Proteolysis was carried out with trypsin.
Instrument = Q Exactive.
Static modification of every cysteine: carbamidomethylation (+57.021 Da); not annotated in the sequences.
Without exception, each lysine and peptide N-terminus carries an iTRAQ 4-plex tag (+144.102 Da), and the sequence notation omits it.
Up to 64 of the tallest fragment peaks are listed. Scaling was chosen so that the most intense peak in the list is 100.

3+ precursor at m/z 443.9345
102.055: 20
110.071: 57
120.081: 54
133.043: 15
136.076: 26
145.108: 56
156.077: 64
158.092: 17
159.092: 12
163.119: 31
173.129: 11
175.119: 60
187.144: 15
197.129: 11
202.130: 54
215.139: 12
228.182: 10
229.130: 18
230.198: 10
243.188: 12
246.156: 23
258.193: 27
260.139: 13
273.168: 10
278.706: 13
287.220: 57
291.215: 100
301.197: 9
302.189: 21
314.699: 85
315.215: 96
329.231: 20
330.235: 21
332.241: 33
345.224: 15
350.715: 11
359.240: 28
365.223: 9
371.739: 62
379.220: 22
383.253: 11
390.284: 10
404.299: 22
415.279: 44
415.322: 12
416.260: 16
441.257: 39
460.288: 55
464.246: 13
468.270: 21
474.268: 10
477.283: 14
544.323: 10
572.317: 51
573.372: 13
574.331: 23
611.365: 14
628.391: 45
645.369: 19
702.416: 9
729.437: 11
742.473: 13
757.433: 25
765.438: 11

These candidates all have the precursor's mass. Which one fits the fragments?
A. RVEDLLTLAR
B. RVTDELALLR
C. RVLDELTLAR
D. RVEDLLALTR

Option C, RVLDELTLAR. The b and y ion matches total 7 for A, 1 for B, 10 for C and 5 for D.

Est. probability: 99%
Assigned peaks: y1 at 175.119, y2 at 246.156, y3 at 359.240, y4 at 460.288, y5 at 573.372, y6 at 702.416, b4 at 628.391, b4++ at 314.699, b5 at 757.433, b5++ at 379.220, y1-NH3 at 158.092, y2-NH3 at 229.130, b2-NH3 at 383.253, b4-NH3 at 611.365, b7-H2O++ at 477.283, a5 at 729.437, immonium E at 102.055, intact tag at 145.108